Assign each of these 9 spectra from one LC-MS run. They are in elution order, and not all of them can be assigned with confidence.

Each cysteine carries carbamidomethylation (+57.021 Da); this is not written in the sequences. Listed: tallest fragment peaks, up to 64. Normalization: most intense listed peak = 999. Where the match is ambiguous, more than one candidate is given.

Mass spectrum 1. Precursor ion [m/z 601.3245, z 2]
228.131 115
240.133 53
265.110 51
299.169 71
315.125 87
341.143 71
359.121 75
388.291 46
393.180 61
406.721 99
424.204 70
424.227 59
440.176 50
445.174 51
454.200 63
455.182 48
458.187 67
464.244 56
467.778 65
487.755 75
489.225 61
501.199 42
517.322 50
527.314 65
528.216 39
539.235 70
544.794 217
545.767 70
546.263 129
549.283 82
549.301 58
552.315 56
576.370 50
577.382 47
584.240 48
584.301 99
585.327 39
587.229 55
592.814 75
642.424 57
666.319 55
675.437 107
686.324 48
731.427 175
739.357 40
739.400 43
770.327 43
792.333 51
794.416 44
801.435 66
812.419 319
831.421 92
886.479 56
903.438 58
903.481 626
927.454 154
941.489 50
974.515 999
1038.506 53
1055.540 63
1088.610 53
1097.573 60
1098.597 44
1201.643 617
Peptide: NLAGDDVEKIK [65%]; alternatively another sequence or form [35%]
Identified fragments:
- y9+, 974.52
- y8+, 903.48
- parent+, 1201.64
- y6+, 731.43
- b2+, 228.13
- int. AGDD, 359.12
- y9++, 487.76
- parent-NH3++, 592.81
- b3+, 299.17
- b5-NH3+, 454.20
- b10+, 1055.54
- b10-NH3+, 1038.51
- y3+, 388.29

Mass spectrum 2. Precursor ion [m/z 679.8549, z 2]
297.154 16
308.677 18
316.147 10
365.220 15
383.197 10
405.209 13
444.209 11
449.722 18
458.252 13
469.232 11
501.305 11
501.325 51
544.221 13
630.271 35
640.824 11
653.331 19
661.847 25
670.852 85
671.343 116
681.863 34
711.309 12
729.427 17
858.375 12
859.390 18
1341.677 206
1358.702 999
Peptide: not identified

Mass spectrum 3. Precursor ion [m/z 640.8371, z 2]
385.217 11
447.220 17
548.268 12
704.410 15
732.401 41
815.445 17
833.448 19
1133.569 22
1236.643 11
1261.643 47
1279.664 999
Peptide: RVEFSITANDK selected as M+1 [90%]
Modified residues: none
Elemental formula: C55H90N16O19
Matched intensity: 95%
Cleavages seen: 4 of 10
Identified fragments:
- parent+, 1279.66
- b6+, 732.40
- b10+, 1133.57
- b7+, 833.45
- y4+, 447.22
- b7-H2O+, 815.45
- a6+, 704.41
- y5+, 548.27
- b3+, 385.22

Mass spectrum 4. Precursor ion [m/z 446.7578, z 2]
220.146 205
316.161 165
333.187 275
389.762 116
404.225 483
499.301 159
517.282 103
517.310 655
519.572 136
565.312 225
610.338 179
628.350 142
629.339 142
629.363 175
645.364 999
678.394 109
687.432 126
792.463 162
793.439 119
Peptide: VFQLAGTR selected as M+1 [90%]
Modified residues: none
Elemental formula: C40H66N12O11
Matched intensity: 62%
Cleavages seen: 4 of 7
Identified fragments:
- y6+, 645.36
- y5+, 517.31
- y4+, 404.23
- y3+, 333.19
- y3-NH3+, 316.16
- y5-H2O+, 499.30
- y6-NH3+, 628.35

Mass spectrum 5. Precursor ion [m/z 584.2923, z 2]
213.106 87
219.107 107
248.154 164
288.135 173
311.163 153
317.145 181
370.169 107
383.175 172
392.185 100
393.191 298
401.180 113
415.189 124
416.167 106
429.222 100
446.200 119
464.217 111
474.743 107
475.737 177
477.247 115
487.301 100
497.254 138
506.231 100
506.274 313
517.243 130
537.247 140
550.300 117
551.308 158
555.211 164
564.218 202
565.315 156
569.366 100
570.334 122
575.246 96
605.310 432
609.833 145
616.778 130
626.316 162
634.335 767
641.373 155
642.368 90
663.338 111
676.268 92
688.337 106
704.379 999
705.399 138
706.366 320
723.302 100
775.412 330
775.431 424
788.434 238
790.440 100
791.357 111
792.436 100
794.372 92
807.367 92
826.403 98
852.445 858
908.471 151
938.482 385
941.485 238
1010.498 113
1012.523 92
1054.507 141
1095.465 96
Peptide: unassigned
Seems to contain ions of: SAGTFAQLM[Oxidation]AR/2 at m/z 584.79, with b4+ 317.15, y3+ 393.19, b5+ 464.22, y4+ 506.27, y5+ 634.34, y7+ 852.45

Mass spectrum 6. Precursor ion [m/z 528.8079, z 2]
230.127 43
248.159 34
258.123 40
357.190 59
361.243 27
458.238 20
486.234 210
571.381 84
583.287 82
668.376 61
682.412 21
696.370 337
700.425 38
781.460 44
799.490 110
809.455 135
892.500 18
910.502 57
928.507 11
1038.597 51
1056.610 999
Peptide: none found

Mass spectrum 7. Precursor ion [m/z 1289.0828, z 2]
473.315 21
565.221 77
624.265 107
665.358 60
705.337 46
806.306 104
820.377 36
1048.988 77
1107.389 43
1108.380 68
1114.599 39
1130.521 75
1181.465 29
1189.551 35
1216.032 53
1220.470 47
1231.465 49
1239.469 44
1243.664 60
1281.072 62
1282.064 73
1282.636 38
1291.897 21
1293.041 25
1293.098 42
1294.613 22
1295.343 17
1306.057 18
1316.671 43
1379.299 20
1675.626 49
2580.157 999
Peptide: not identified

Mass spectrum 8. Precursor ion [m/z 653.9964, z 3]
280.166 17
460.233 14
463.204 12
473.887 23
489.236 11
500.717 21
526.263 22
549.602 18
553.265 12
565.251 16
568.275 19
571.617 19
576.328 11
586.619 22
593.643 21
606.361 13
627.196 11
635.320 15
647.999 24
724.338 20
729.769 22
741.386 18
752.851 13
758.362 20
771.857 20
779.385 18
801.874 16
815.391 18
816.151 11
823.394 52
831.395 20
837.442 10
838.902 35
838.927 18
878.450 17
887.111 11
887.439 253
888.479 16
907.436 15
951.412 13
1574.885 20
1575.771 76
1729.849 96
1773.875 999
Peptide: unidentified

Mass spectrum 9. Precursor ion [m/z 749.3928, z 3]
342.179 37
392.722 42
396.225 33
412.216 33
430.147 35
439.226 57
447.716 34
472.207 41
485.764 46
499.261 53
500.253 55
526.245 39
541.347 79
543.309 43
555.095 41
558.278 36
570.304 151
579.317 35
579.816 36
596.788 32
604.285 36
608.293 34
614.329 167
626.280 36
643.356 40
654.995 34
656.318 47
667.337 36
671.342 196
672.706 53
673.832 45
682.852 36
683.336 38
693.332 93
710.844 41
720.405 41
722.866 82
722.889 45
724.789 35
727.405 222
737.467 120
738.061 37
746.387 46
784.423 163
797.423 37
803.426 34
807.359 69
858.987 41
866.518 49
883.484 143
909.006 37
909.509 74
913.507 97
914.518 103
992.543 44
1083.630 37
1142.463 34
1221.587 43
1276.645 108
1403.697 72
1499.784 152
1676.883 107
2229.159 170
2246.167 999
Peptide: unknown

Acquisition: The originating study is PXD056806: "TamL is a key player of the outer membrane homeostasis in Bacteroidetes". The sample was sourced from Flavobacterium johnsoniae. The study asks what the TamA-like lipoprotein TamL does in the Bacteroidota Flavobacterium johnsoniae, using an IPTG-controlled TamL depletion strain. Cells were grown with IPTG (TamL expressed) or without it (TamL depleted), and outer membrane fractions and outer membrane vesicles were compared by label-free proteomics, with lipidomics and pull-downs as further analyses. Recorded for this sample: medium: CYE medium. Protein cleavage by trypsin. Recorded on timsTOF Pro.